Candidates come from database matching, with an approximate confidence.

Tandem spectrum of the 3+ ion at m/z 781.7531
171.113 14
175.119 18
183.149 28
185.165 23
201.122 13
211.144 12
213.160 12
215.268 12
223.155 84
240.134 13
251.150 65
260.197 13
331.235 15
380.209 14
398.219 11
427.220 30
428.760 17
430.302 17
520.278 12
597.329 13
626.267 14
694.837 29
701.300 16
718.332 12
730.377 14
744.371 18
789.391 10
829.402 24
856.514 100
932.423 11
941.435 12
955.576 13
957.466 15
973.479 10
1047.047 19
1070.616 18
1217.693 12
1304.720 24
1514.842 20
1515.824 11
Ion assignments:
ion	m/z
internal VA	171.113
internal PI-CO	183.149
internal IS	201.122
internal PI	211.144
a2	223.155
b2	251.150
y2	260.197
y3	331.235
b3-H2O	380.209
b3	398.219
internal PTID	427.220
y8++	428.760
y4	430.302
b8++	520.278
b11++	694.837
b5	701.300
b12++	744.371
b6	829.402
y8	856.514
y9	955.576
b16++	957.466
y18++	1047.047
y10	1070.616
y11	1217.693
y12	1304.720
y14	1514.842
Best hit: HIFC[Propionamide]EKPISFDVPTIDVALK
Confidence: 75%
Measured neutral mass: 2342.237 Da

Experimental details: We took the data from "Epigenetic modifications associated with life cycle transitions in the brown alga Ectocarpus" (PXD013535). Biological source: Ectocarpus siliculosus. The proteins underwent trypsin digestion. Instrument: Q Exactive HF-X; fragmentation: HCD.